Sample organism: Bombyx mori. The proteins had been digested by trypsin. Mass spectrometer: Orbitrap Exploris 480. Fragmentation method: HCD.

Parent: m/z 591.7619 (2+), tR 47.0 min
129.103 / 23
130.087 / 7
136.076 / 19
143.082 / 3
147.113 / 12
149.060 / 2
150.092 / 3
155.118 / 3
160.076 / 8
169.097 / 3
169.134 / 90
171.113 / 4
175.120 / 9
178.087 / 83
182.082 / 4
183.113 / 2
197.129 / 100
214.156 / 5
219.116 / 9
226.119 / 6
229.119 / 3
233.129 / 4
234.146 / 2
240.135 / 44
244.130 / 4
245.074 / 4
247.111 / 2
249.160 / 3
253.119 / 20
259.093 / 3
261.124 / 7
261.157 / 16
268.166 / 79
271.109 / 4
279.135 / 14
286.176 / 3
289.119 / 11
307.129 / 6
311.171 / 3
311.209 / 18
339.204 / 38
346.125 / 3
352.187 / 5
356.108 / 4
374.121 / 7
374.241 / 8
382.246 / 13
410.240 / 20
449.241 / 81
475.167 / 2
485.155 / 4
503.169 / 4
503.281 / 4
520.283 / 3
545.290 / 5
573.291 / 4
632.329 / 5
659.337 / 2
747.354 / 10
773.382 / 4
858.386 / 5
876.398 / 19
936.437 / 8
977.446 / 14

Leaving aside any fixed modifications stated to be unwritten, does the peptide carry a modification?
Yes. What should be reported: acetylation on the N-terminus.

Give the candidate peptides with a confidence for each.
[+42.0106]-YTEDEELNK, 85%

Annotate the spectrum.
147.113 y1 +K
261.157 y2 +N
374.241 y3 +L
503.281 y4 +E
632.329 y5 +E
747.354 y6 +D
876.398 y7 +E
977.446 y8 +T
307.129 b2 +[+42.0106]-YT
129.103 y1-H2O
130.087 y1-NH3
244.130 y2-NH3
858.386 y7-H2O
289.119 b2-H2O
178.087 a1
279.135 a2
346.125 internal-TED
356.108 internal-EDE-H2O
374.121 internal-EDE
475.167 internal-TEDE
136.076 immonium Y

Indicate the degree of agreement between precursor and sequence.
The calculated m/z equals 591.7617; accordingly, the error equals +0.4 ppm.